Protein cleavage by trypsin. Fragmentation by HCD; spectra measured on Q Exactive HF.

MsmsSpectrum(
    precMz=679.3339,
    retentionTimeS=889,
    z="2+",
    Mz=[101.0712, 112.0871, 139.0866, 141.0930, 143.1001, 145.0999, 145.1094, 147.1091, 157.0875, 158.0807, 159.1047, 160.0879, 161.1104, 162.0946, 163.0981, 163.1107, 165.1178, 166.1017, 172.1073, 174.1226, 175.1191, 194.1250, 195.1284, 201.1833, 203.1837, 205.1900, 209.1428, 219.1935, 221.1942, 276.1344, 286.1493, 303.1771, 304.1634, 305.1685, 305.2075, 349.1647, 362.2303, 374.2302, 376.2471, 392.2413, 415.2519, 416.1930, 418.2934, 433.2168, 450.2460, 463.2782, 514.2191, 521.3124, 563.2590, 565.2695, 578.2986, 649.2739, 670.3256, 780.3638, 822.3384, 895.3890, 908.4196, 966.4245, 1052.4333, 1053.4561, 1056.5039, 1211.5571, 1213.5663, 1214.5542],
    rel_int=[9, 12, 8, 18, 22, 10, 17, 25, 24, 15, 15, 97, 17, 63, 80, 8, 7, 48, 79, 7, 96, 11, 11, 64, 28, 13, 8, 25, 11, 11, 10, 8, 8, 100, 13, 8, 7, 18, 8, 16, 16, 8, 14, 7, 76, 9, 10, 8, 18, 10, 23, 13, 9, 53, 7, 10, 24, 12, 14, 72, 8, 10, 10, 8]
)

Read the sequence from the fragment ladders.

The 2+ precursor ion, m/z 679.3339, has neutral mass 1356.653 Da.

y series, C-terminal end first, starting from the mass of water plus a proton (19.018):
y1 175.1191: +156.1013 = R
y2 303.1771: +128.0580 = Q
y3 450.2460: +147.0689 = F
y4 565.2695: +115.0235 = D
y6 780.3638: +215.0943 = tentatively N + T, or Q + S, order unknown
y7 895.3890: +115.0252 = D
y8 966.4245: +71.0355 = A
Last y ion to whole peptide (MH+): 391.24 = S with the terminal +304.21

b series | from N-terminus | start H+ (1.007):
b1 392.2413: +391.2340 = S with the terminal +304.21
b2 463.2782: +71.0369 = A
b3 578.2986: +115.0204 = D
b ion 908.4196: +330.1210 = a gap that this step does not resolve
From the last b ion up to MH+ less water: 431.23 = a gap that this step does not resolve

What the steps support is (+304.21)-SAD[215.0943 Da]DFQR; they leave the rest open.

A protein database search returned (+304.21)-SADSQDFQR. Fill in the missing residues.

SQ weighs 215.091, for the gap of 215.0943.
Peptide mass: 1356.658 Da (calculated).

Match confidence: 99%
Peak assignments: immonium Q 101.0712; immonium R-NH3 112.0871; y1 175.1191; y2-NH3 286.1493; y2 303.1771; b1 392.2413; y3-NH3 433.2168; y3 450.2460; b2 463.2782; y4 565.2695; b3 578.2986; precursor-H2O 2+ 670.3256; y6 780.3638; y7 895.3890; b6 908.4196; y8 966.4245